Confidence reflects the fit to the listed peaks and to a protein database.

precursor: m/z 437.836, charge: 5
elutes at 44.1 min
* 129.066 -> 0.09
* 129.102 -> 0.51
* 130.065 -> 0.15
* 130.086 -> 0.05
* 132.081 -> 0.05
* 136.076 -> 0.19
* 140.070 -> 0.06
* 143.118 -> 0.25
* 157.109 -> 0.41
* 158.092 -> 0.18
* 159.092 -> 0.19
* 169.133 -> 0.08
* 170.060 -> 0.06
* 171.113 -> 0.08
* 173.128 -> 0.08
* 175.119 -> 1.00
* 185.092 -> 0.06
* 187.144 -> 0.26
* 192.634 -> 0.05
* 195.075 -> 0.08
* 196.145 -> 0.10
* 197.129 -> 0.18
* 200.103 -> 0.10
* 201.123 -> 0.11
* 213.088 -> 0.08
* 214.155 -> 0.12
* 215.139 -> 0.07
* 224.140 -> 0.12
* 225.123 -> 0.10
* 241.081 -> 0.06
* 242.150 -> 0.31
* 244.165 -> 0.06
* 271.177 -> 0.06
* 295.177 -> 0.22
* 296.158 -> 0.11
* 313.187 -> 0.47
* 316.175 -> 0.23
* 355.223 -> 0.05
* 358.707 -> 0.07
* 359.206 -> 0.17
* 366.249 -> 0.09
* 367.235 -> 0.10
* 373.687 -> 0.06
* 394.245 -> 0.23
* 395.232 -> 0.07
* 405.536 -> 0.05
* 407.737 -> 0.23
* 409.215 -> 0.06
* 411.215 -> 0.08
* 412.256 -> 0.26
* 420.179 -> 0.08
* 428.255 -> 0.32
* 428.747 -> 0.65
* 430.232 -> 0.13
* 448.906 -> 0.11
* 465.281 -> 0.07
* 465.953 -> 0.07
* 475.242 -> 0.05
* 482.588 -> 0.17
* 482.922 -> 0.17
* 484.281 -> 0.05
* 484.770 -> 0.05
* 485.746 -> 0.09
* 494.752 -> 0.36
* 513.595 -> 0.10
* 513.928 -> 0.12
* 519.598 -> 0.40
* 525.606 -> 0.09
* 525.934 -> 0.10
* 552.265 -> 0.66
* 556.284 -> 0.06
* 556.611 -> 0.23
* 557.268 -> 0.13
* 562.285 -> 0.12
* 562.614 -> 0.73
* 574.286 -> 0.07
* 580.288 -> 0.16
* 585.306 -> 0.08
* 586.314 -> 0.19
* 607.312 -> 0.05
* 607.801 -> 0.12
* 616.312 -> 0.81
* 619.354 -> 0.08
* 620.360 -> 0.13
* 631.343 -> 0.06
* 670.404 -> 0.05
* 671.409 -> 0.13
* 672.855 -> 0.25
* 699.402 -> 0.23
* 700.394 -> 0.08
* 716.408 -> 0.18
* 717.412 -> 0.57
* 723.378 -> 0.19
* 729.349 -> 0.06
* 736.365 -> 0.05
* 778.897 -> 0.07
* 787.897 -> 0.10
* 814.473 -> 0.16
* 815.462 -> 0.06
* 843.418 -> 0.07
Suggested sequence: QLAVAQQTLKN(+0.98)ELDRYHR as its M+1 isotope [toss-up, 50%]; or QLAVAQQ(+0.98)TLKN(+0.98)ELDRYHR [long shot, 35%]; or QLAVAQ(+0.98)QTLKN(+0.98)ELDRYHR [long shot, 5%]
Protein's organism: Homo sapiens
Labelled peaks (first sequence):
m/z 136.076: imm Y
m/z 143.118: internal-AV-28
m/z 157.109: y1-18
m/z 158.092: y1-17
m/z 171.113: internal-AV
m/z 175.119: y1
m/z 187.144: internal-TL-28
m/z 197.129: internal-TL-18
m/z 200.103: internal-AQ
m/z 214.155: a2
m/z 215.139: internal-TL
m/z 224.140: b2-18
m/z 225.123: b2-17
m/z 242.150: b2
m/z 295.177: b3-18
m/z 296.158: b3-17
m/z 313.187: b3
m/z 316.175: y4^2+
m/z 373.687: y5^2+
m/z 394.245: b4-18
m/z 395.232: b4-17
m/z 411.215: y9^3+
m/z 412.256: b4
m/z 430.232: y6^2+
m/z 448.906: y10^3+
m/z 465.281: b5-18
m/z 475.242: y3
m/z 482.588: y11^3+
m/z 482.922: y11^3+ M+1
m/z 485.746: y7-18^2+
m/z 494.752: y7^2+
m/z 552.265: y8^2+
m/z 607.312: y9-18^2+
m/z 607.801: y9-17^2+
m/z 616.312: y9^2+
m/z 631.343: y4
m/z 672.855: y10^2+
m/z 723.378: y11^2+
m/z 729.349: y5-17
m/z 778.897: y12-17^2+

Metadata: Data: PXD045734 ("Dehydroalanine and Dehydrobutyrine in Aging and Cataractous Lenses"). The biological material was derived from Homo sapiens. Recorded for this sample: material: lens fiber cells; extract: urea-insoluble fraction; lens region: inner nucleus. Digestion was done with trypsin. Instrument used: Q Exactive. Fragmentation used: HCD.